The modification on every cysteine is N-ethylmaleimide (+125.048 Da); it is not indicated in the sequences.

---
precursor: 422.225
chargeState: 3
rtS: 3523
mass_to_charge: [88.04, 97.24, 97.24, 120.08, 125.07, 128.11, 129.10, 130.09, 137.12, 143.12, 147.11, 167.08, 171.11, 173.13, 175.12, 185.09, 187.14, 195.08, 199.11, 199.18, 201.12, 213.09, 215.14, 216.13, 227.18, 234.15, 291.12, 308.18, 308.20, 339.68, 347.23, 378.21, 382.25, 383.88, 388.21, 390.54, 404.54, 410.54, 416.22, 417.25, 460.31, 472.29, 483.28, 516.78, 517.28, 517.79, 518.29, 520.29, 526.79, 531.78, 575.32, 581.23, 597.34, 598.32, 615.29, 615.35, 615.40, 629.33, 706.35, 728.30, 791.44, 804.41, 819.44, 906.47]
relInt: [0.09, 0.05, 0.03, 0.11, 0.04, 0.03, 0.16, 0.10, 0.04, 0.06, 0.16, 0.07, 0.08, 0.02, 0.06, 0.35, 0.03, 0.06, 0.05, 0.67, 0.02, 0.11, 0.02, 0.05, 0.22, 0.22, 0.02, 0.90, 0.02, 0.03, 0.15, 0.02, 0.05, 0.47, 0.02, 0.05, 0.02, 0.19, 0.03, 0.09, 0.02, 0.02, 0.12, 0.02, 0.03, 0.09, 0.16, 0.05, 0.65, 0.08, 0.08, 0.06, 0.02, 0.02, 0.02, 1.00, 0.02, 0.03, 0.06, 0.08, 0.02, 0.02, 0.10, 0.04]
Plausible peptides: {"DPSSDRFILSK": "99%"}
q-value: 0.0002
Protein's organism: Drosophila melanogaster
Observed mass: 1263.653 Da
Residues the ladder does not order: S4-D5, R6-F7
Peak labels:
y9++ 526.79
y10+++ 383.88
a2 185.09
y2 234.15
y1-H2O 129.10
y1 147.11
y3 347.23
y8++ 483.28
immonium F 120.08
b2 213.09
y1-NH3 130.09
a1 88.04
y9-H2O++ 517.79
y10++ 575.32
b2-H2O 195.08
y2-H2O 216.13
y6++ 382.25
precursor-H2O+++ 416.22
y4 460.31

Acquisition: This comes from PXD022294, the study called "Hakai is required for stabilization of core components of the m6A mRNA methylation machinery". Sample source (organism): Drosophila melanogaster. The sample: strain: S2R+; material: cells; silac mix: Hakai knockdown (heavy) vs lacZ control knockdown (light), forward. Digestion enzyme: trypsin. Data were collected with HCD fragmentation on Q Exactive Plus.